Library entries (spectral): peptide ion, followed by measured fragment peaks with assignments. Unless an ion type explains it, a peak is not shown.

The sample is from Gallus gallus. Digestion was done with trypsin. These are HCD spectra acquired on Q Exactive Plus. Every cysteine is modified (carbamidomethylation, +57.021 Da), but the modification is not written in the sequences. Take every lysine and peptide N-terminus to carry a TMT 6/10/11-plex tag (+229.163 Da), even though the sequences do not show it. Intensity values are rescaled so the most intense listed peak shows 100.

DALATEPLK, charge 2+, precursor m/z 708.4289
230.170 Th, 72 cleaved tag
345.196 Th, 42 b1
376.275 Th, 44 y1
388.237 Th, 17 a2
416.233 Th, 45 b2
489.360 Th, 5 y2
501.322 Th, 14 a3
529.318 Th, 44 b3
586.411 Th, 100 y3
600.354 Th, 39 b4
673.410 Th, 6 a5
683.396 Th, 8 b5-H2O
697.445 Th, 5 y4-H2O
699.424 Th, 19 precursor-H2O(2+)
701.401 Th, 24 b5
715.450 Th, 13 y4
812.436 Th, 15 b6-H2O
816.503 Th, 25 y5
830.444 Th, 47 b6
887.538 Th, 32 y6
927.494 Th, 9 b7
1000.618 Th, 13 y7
1040.587 Th, 8 b8
1071.654 Th, 13 y8
Certainty: secure, 99%